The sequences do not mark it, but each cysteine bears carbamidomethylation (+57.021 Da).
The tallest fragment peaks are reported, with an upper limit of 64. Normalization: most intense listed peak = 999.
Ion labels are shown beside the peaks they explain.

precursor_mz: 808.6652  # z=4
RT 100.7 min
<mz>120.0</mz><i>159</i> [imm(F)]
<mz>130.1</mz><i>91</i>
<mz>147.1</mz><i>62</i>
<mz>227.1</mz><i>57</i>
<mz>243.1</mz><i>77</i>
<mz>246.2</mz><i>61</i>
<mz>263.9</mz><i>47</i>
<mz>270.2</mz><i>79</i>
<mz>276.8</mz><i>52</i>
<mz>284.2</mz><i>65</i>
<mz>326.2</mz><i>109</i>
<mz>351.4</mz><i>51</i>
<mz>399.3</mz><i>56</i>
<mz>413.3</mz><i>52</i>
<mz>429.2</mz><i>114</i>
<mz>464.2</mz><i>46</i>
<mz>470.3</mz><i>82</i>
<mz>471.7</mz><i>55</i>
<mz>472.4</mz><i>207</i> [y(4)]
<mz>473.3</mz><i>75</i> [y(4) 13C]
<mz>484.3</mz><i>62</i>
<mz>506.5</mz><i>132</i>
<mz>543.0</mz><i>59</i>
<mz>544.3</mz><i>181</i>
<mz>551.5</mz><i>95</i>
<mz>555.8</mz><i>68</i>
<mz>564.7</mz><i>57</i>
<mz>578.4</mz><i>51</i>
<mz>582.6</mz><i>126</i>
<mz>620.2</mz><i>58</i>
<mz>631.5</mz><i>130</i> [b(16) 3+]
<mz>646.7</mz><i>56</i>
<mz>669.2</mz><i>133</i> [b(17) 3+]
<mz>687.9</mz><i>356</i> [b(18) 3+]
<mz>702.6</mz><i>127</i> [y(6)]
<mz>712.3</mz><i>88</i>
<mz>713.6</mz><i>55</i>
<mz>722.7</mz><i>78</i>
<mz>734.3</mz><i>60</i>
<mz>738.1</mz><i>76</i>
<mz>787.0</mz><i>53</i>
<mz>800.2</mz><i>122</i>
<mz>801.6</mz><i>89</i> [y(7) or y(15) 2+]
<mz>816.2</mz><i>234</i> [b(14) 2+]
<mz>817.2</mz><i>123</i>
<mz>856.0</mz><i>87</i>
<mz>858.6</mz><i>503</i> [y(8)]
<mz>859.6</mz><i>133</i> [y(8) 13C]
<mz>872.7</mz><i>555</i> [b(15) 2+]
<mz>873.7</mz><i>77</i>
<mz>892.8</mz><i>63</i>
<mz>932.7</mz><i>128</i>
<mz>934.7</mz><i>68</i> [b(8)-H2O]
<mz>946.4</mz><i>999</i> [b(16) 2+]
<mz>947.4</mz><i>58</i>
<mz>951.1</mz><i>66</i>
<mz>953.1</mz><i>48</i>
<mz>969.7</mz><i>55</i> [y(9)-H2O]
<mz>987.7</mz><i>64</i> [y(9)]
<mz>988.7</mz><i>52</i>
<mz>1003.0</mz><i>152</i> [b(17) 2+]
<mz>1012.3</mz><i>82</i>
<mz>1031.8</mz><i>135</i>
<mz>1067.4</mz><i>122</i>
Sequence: DHYNIPLVHVQAQDLFIGALEGVDDPEVK
Estimated confidence: fairly confident
Mods: none; Error: +2.1 ppm; Share of listed intensity explained: 52%; Cleavages seen: 9 of 28; Source protein: GMP synthase [glutamine-hydrolyzing] (guaA, A0A1S1P2W7); Species: Methylorubrum extorquens; Order not shown by the fragments: D1-D14, A19-L20, G22-V23, P26-K29

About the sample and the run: Species sampled: Methylorubrum extorquens PA1. Sample details: strain: PA1; material: bacterial cells. The digesting enzyme was trypsin. Note that the data were acquired on Orbitrap Fusion with HCD fragmentation. Low-resolution MS/MS; allow 0.5 m/z on fragment masses.